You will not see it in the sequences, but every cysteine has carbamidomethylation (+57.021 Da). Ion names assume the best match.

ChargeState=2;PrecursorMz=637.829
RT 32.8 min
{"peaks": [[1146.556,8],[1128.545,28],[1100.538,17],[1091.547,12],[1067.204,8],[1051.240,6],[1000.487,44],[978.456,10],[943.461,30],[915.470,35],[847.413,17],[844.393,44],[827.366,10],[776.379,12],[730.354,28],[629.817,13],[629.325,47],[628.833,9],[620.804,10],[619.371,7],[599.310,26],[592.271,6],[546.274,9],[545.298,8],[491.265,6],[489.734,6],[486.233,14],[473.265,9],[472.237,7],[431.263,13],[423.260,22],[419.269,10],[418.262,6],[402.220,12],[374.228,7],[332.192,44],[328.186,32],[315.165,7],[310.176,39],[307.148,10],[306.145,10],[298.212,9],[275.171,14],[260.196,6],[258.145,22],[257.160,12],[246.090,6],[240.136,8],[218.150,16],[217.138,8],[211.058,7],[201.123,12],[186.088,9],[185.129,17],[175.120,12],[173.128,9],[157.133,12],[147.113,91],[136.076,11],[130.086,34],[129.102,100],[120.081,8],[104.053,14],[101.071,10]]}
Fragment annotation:
147.113,y1 +K
275.171,y2 +Q
332.192,y3 +G
431.263,y4 +V
545.298,y5 +N
486.233,b4
599.310,b5 +L
730.354,b6 +M
844.393,b7 +N
943.461,b8 +V
472.237,b8(2+)
1000.487,b9 +G
1128.545,b10 +Q
129.102,y1-18
130.086,y1-17
257.160,y2-18
258.145,y2-17
315.165,y3-17
1100.538,y10-18
827.366,b7-17
915.470,a8
628.833,prec-18(2+)
629.325,prec-17(2+)
186.088,int(GQ)
246.090,int(MN)
101.071,immonium Q
104.053,immonium M
Best hit: RAEELMNVGQK
Estimated probability: 99%
PTMs: none
Elemental formula: C52H91N17O18S
Intensity explained: 63%
Bonds covered: 7 of 10
Measured neutral mass: 1273.643 Da

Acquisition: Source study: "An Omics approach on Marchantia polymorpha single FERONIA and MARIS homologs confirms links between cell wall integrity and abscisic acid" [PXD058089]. Organism of origin: Marchantia polymorpha. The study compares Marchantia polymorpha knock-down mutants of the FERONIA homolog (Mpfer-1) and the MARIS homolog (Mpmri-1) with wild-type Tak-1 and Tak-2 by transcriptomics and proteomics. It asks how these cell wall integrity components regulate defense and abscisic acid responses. Experimental condition: run type: fraction series; material: thallus with rhizoids; pooled conditions: Tak-1, Tak-2, Mpfer-1, Mpmri-1; extract: strong cation exchange fractionation; fraction: SCX fraction 7. The proteins underwent trypsin digestion. Spectra from Q Exactive Plus, fragmentation method HCD.